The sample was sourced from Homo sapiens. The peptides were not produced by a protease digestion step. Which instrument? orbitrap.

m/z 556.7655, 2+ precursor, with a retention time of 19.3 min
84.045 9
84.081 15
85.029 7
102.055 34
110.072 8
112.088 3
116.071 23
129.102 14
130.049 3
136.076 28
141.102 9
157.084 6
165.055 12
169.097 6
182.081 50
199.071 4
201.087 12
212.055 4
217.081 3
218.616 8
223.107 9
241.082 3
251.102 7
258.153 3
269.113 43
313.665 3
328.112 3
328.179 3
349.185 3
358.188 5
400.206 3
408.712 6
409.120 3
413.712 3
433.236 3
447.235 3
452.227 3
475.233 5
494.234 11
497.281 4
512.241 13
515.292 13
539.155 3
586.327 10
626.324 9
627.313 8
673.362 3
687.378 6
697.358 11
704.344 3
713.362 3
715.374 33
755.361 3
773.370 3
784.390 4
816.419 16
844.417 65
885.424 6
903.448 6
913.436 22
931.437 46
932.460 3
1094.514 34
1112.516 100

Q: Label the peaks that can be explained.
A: y1 +Y 182.081, y2 +S 269.113, b2 +RT 258.153, b4 +KE 515.292, b5 +A 586.327, b6 +E 715.374, b6(2+) 358.188, b7 +E 844.417, b8 +S 931.437, y2-H2O 251.102, b4-H2O 497.281, b6-H2O 697.358, b6-H2O(2+) 349.185, b7-H2O(2+) 413.712, b8-H2O 913.436, a6 687.378, a7 816.419, a8 903.448, prec 1112.516, ES-H2O internal 199.071, EA internal 201.087, ES internal 217.081, immonium E-H2O 84.045, immonium K-NH3 84.081, immonium E 102.055, immonium R-NH3 112.088, immonium Y 136.076

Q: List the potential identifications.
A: RTKEAEESY (near certain, 99%)

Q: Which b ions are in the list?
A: b2, b4, b5, b6, b7 and b8.

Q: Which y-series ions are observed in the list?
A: y1 and y2.

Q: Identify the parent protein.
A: Protein O-mannosyl-transferase TMTC3 (TMTC3, Q6ZXV5), residues 495 to 503.